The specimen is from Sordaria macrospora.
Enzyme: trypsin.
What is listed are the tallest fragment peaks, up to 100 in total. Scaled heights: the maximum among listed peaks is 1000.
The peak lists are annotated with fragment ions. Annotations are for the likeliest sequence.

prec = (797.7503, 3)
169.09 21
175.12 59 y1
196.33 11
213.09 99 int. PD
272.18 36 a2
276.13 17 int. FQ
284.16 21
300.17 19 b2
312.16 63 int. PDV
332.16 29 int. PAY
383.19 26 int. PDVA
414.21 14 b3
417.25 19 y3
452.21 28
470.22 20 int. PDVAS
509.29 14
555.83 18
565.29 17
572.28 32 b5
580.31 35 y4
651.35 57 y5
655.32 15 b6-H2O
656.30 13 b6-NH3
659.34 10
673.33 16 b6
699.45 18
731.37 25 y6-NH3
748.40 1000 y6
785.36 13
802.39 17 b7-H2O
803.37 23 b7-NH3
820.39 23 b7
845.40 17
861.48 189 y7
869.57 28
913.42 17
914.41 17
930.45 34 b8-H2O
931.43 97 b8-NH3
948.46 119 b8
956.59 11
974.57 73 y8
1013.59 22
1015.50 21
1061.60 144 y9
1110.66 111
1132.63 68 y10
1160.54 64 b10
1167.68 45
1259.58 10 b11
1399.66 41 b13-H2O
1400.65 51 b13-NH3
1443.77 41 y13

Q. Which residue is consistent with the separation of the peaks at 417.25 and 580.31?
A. The observed gap, 163.06, agrees with the residue mass of tyrosine (Y), 163.06.

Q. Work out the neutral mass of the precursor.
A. Evaluating 3 × (m/z − 1.00728) gives 2390.229 Da.

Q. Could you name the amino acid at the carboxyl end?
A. Arginine, i.e. R.

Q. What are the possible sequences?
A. WLNSATFQPDVASLIPAYIER
Estimated probability: 0.99
Other candidates: none in contention

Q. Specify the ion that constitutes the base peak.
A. That's y6 at m/z 748.40, in other words the last 6 residues (PAYIER), charge 1+.

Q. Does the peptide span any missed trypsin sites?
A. No missed sites.

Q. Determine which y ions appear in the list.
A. y1, y3, y4, y5, y6, y7, y8, y9, y10 and y13.